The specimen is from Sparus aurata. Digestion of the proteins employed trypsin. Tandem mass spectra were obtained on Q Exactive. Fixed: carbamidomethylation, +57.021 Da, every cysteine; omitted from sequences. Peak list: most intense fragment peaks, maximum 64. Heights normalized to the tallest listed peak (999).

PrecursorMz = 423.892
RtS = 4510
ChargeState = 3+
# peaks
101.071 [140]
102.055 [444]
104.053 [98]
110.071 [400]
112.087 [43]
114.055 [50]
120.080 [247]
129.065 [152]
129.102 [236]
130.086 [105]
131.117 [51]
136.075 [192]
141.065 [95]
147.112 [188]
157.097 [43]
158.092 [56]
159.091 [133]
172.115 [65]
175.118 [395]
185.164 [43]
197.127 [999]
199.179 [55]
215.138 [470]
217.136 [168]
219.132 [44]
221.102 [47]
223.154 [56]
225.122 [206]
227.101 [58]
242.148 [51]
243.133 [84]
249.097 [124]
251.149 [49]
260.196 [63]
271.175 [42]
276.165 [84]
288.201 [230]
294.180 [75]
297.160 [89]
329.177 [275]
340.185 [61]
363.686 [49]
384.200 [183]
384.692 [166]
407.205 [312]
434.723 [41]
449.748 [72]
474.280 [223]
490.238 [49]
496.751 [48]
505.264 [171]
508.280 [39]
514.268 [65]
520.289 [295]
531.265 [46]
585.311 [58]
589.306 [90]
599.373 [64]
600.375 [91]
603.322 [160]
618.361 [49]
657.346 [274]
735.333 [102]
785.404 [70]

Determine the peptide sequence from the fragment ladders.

With a charge of 3+, the precursor at m/z 423.892 amounts to 1268.654 Da as a neutral molecule.

y ions: C-terminus first, starting mass water plus a proton (19.018):
y1 175.118: +156.100 = R
y2 276.165: +101.047 = T
y3 407.205: +131.040 = M
y4 520.289: +113.084 = L/I
y5 657.346: +137.057 = H
y6 785.404: +128.058 = Q
Spacing between the final y ion and MH+: 484.26 = residues left unassigned

Partial sequence: [gap 484.26]QHLMTR. Leu and Ile weigh the same, so both are written L.

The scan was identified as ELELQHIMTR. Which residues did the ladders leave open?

Gap 484.26 -> ELEL (484.253)
The whole peptide comes to 1268.655 Da, against 1268.654 measured.

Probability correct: 0.99
Peak labels:
imm Q: 101.071
a1: 102.055
imm M: 104.053
imm H: 110.071
imm R-NH3: 112.087
y1-NH3: 158.092
y1: 175.118
a2: 215.138
HI-CO internal: 223.154
b2-H2O: 225.122
LQ internal: 242.148
b2: 243.133
HI internal: 251.149
y2: 276.165
y5++: 329.177
y6-H2O++: 384.200
y6-NH3++: 384.692
y3: 407.205
y7++: 449.748
y8-H2O++: 505.264
y8++: 514.268
y4: 520.289
y5: 657.346
y6: 785.404